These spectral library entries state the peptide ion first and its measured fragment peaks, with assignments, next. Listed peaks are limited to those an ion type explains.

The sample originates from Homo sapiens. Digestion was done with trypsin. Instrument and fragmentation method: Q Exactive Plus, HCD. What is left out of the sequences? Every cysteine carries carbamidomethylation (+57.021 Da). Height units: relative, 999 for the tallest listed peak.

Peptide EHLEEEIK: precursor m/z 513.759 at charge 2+
102.0552 186 a1
110.0716 444 imm(H)
129.1023 783 y1-H2O
130.0864 446 y1-NH3
147.1127 720 y1
215.1391 104 internal LE-CO
239.1139 87 a2
241.0813 80 internal EE-H2O
243.1341 195 internal LE
249.0981 999 b2-H2O
251.1502 125 internal HL
259.0923 148 internal EE
260.1966 469 y2
267.1084 620 b2
362.1830 231 b3-H2O
371.2299 98 y3-H2O
372.1761 126 internal LEE
380.1924 224 b3
388.1352 125 internal EEE
449.2360 176 y7^2
491.2252 185 b4-H2O
501.2181 207 internal LEEE
504.7503 126 precursor-H2O^2
509.2351 111 b4
518.2828 152 y4
620.2685 234 b5-H2O
629.3125 81 y5-H2O
638.2739 175 b5
647.3251 278 y5
749.3103 179 b6-H2O
760.4069 500 y6
767.3250 166 b6
How sure: very high

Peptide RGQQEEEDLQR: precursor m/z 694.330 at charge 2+
101.0716 134 imm(Q)
102.0555 130 imm(E)
112.0871 141 imm(R-NH3)
157.1083 108 y1-H2O
158.0927 98 y1-NH3
175.1189 771 y1
242.1505 92 internal LQ
286.1508 206 y2-NH3
303.1758 86 y2
416.2600 999 y3
531.2870 153 y4
599.2855 143 b5
685.3251 337 precursor-H2O^2
685.8199 913 precursor-NH3^2
728.3291 171 b6
789.3813 141 y6
829.3721 109 a7
840.3512 85 b7-NH3
857.3724 139 b7
918.4135 95 y7
955.3827 198 b8-NH3
972.4043 989 b8
1085.4857 293 b9
1213.5255 170 b10
1231.5553 218 y10
How sure: very high

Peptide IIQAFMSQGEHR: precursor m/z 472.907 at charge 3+
101.0713 263 imm(Q)
104.0530 200 imm(M)
110.0715 521 imm(H)
120.0809 944 imm(F)
172.1079 160 internal QA-CO
175.1188 554 y1
199.1803 999 a2
200.1023 113 internal QA
227.1753 207 b2
242.1503 172 internal IQ
312.1776 381 y2
347.1714 148 internal QAF
422.6897 130 y7^2
498.2412 422 y4
586.7676 184 y10-H2O^2
626.3003 210 y5
713.3320 807 y6
844.3694 468 y7
991.4421 405 y8
1062.4786 175 y9
How sure: very high